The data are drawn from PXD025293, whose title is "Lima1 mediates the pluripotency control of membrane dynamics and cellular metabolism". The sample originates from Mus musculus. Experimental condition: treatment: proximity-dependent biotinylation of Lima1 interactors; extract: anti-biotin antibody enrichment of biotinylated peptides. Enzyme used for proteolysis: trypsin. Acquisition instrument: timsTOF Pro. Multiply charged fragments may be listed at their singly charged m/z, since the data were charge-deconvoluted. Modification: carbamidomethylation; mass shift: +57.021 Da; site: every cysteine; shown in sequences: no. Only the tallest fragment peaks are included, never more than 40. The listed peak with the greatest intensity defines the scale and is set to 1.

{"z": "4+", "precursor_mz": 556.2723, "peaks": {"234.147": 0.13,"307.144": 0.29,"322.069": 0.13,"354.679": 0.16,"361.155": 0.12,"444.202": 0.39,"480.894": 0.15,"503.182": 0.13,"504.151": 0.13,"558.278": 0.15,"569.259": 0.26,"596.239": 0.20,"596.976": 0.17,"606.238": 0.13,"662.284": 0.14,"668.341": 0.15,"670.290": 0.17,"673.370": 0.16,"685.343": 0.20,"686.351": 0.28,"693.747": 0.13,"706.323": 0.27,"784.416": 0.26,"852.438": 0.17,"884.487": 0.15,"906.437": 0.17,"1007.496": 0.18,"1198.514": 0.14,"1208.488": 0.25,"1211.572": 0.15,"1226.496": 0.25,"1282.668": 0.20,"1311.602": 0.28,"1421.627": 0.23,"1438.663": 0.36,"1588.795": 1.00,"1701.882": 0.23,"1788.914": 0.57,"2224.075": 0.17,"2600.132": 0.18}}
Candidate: CCISLSGSHSHLVVQLHCK
How sure: confident, 99%
Other candidates: -
Mods: only the fixed ones | Elemental formula: C92H152N30O28S3 | Error: +2.1 ppm | Protein: Cell cycle checkpoint control protein RAD9A (Rad9a, Q9Z0F6) | Species: Mus musculus | Residues the ladder does not order: C1-I3, S6-H11, Q15-L16, C18-K19
Peak identities:
307.14  y2
361.16  internal CIS
444.20  y3
596.98  y16+++
670.29  b12++
685.34  y5
784.42  y6
1198.51  a11
1208.49  b11-H2O
1226.50  b11
1438.66  b13
1588.80  y14
1701.88  y15
1788.91  y16